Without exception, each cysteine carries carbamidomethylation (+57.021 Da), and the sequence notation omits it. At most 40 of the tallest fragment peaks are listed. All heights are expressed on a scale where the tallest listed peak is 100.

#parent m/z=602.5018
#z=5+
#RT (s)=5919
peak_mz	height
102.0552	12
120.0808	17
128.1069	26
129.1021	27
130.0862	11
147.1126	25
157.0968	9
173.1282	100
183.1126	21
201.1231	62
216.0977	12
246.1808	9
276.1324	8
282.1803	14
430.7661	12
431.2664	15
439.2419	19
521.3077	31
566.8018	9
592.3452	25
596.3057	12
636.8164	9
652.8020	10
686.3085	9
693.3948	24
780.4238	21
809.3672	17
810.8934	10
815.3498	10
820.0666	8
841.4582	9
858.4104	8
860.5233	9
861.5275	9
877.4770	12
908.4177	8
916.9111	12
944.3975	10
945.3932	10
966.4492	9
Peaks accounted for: {"147.11": "y(1)", "246.18": "y(2)", "521.31": "y(4)", "592.35": "y(5)", "693.39": "y(6)", "780.42": "y(7)", "877.48": "y(8)", "439.24": "y(8)++", "201.12": "b(2)", "129.10": "y(1)-H2O", "130.09": "y(1)-NH3", "183.11": "b(2)-H2O", "282.18": "b(3)-H2O", "173.13": "a(2)", "216.10": "internal TN", "276.13": "internal FQ", "102.06": "immonium E", "120.08": "immonium F"}
Hits:
* VTVTNPDTGRYVHKDETMSPSTAFQVK [high, 90%]
Mods: none; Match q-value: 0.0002; Protein: Contactin-1 (CNTN1, Q12860); Position in protein: 757-783; Protein's organism: Homo sapiens; Neutral mass: 3007.473 Da; Stretches of unproven order: V1-T2, V3-S19, F24-Q25
Another precursor seems to contribute: EGRIDDEEPFKIVEK/3 at m/z 601.97, with b(6) 686.31, b(7) 815.35, y(7) 860.52, b(8) 944.40

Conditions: The sample under study is from Homo sapiens. Conditions of this sample: material: brain; extract: sarkosyl-insoluble fraction; clinical group: Parkinson's disease; method: label-free LC-MS/MS, Q Exactive Plus. Proteins were proteolysed with trypsin. Fragmentation by HCD.